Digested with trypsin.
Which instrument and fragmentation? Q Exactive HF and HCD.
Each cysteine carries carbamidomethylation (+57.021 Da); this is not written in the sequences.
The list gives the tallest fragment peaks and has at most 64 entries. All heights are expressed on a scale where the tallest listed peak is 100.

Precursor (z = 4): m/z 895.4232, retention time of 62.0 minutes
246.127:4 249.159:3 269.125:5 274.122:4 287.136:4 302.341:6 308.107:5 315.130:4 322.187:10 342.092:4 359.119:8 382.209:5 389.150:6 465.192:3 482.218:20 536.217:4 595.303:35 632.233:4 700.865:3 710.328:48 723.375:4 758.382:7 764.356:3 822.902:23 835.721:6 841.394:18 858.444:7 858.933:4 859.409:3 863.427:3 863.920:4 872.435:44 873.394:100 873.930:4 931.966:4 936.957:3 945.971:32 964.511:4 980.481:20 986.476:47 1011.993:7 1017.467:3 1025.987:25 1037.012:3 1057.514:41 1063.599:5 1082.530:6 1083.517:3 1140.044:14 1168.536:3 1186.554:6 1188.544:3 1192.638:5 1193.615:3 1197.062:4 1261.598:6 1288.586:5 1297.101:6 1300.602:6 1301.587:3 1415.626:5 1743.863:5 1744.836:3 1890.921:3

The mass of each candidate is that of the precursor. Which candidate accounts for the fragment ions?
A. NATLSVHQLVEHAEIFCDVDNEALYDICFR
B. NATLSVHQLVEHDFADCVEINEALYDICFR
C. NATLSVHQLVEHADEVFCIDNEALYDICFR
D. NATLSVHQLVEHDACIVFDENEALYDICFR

C
Matched b and y ions: 22 for A, 20 for B, 29 for C and 20 for D.

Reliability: almost certain, 99%
Annotated peaks: y2 at 322.19, y3 at 482.22, y4 at 595.30, y5 at 710.33, y6 at 873.39, y7 at 986.48, y8 at 1057.51, y9 at 1186.55, y10 at 1300.60, y11 at 1415.63, b3 at 287.14, b7 at 723.38, b9 at 964.51, b10 at 1063.60, b11 at 1192.64, b13++ at 700.87, b14++ at 758.38, b15++ at 822.90, b16 at 1743.86, b16++ at 872.44, b17 at 1890.92, b17++ at 945.97, b18++ at 1025.99, b19++ at 1082.53, b20++ at 1140.04, b21++ at 1197.06, b22++ at 1261.60, b22+++ at 841.39, b23++ at 1297.10, y3-NH3 at 465.19, y9-H2O at 1168.54, b3-H2O at 269.13, b4-H2O at 382.21, b16-H2O++ at 863.43, b16-NH3++ at 863.92, b17-H2O++ at 936.96, b18-NH3++ at 1017.47, b21-NH3++ at 1188.54, b23-NH3++ at 1288.59, int(CI-CO) at 246.13, int(CI) at 274.12, int(FC) at 308.11, int(NEA) at 315.13, int(DNE) at 359.12, int(CID) at 389.15, int(EVFC) at 536.22